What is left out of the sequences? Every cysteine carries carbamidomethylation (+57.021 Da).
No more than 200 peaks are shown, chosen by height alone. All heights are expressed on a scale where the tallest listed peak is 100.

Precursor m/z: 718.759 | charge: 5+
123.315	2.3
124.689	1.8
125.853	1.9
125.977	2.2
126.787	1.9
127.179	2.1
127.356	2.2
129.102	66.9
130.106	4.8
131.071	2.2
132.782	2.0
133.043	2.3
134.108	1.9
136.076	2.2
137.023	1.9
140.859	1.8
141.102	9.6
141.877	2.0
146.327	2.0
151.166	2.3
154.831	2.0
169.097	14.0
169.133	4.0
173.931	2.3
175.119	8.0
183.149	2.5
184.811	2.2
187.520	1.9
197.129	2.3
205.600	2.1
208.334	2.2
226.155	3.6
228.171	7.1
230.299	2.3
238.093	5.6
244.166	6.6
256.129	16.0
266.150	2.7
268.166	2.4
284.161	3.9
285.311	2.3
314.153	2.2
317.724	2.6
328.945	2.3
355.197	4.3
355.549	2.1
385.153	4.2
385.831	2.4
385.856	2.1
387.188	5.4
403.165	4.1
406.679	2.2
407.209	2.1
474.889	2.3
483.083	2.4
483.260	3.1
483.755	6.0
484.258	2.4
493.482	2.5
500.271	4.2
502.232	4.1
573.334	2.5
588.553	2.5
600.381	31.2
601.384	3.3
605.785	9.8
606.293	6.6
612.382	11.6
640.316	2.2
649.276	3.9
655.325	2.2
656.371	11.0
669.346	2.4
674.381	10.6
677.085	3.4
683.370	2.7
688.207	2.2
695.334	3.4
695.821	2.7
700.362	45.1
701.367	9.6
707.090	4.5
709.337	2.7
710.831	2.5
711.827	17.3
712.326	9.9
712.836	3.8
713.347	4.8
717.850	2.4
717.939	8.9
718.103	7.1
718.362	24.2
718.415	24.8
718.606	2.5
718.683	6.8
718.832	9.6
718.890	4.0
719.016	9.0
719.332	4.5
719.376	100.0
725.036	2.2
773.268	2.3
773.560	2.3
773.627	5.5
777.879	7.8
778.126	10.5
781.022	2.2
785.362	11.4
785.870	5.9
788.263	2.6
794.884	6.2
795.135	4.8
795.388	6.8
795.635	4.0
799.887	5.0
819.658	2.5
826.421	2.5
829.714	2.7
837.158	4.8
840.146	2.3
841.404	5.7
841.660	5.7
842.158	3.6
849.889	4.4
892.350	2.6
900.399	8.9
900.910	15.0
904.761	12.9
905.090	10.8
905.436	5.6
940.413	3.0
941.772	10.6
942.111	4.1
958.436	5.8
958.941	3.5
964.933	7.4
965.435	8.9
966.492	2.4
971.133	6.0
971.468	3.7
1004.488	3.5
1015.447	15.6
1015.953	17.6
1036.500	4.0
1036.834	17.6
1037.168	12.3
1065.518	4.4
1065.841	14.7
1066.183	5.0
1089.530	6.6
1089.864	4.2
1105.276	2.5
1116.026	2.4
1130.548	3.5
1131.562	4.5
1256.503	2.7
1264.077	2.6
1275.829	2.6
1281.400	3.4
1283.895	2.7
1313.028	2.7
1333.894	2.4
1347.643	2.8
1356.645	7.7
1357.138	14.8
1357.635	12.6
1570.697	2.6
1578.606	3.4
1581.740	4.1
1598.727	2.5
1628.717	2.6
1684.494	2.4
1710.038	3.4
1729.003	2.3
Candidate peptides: {"VKPASPVAQPKEEAKTETEFPDEDEETRLYR": "99%"}
Molecular formula: C156H245N41O56 | Matched intensity: 24% | Backbone bonds with an ion: 15 of 30 | Source protein: RNA-binding protein 33 (RBM33, Q96EV2) | Protein positions: 761-791 | Species: Homo sapiens
Explained peaks:
y16^2+ M+1 1015.953
y11^2+ 711.827
PAS internal 256.129
y16^2+ 1015.447
y22^2+ M+1 1357.138
y22^3+ 904.761
y22^2+ M+2 1357.635
y12^2+ 785.362
y22^3+ M+1 905.090
y11^2+ M+1 712.326
y9^2+ 605.785
y14^2+ 900.399
y15^2+ M+1 965.435
y1 175.119
y22^2+ 1356.645
y15^2+ 964.933
b2 228.171
y7^2+ 483.755
y24^3+ 971.133
y12^2+ M+1 785.870
KEE internal 387.188
y27^3+ 1065.518
y13^2+ 849.889
PKE internal 355.197
y26^3+ 1036.500
SPV internal 284.161
y24^3+ M+1 971.468
QPKE internal 483.260
y22-H2O^2+ 1347.643
PKEEAK internal 683.370
y20^3+ 829.714
SPV-H2O internal 266.150
y7 966.492
PVA internal 268.166
y7^2+ M+1 484.258
y11^3+ 474.889
imm Y 136.076

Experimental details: This one is from Homo sapiens. Experimental condition: clinical group: histologically normal; time: fetal; material: ovary; extract: basic reversed-phase peptide fractionation; method: basic reversed-phase fractionation, LTQ Orbitrap Elite; fraction: 20. The protease here was trypsin. Tandem mass spectra were obtained by HCD.